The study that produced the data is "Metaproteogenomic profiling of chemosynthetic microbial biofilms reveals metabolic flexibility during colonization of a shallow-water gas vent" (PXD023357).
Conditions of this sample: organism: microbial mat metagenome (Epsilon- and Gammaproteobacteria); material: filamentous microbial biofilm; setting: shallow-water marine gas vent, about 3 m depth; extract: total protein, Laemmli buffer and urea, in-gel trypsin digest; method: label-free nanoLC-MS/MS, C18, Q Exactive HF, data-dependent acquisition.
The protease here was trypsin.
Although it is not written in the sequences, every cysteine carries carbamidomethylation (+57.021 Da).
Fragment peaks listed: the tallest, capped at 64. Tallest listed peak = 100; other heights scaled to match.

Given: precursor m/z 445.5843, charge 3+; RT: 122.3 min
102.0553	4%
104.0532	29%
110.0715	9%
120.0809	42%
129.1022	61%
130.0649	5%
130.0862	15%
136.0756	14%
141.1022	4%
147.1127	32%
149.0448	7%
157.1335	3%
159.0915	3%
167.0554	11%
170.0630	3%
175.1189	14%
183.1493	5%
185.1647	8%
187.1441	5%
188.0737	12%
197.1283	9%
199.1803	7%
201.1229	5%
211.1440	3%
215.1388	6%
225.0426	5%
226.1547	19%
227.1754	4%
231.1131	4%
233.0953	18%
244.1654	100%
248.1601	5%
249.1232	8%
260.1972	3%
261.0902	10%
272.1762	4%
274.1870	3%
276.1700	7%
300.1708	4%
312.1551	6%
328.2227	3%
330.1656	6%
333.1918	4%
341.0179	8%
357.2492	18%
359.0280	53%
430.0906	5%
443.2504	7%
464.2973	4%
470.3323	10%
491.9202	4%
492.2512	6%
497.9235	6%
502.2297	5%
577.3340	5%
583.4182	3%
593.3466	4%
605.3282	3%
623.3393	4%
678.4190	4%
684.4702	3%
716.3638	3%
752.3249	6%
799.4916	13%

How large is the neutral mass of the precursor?
Subtract 1.00728 from the m/z and multiply the result by 3: 1333.731 Da.

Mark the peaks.
  147.1127 y1
  244.1654 y2
  357.2492 y3
  470.3323 y4
  583.4182 y5
  684.4702 y6
  799.4916 y7
  464.2973 y8^2+
  261.0902 b2
  752.3249 b6
  129.1022 y1-H2O
  130.0862 y1-NH3
  226.1547 y2-H2O
  593.3466 y10-H2O^2+
  233.0953 a2
  183.1493 internal-LP-CO
  187.1441 internal-TL-CO
  197.1283 internal-TL-H2O
  199.1803 internal-LL-CO
  211.1440 internal-LP
  215.1388 internal-TL
  227.1754 internal-LL
  276.1700 internal-FK
  312.1551 internal-DTL-H2O
  328.2227 internal-TLL
  330.1656 internal-DTL
  443.2504 internal-DTLL
  102.0553 imm. E
  104.0532 imm. M
  120.0809 imm. F

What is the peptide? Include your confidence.
MEFKDTLLLPK (0.99)

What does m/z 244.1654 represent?
The signal at m/z 244.1654 is annotated y2: the last 2 residues (PK), charge 1+.

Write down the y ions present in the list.
y1, y2, y3, y4, y5, y6, y7 and y8.

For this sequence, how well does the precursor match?
With a calculated m/z of 445.5845, the error comes to -0.4 ppm.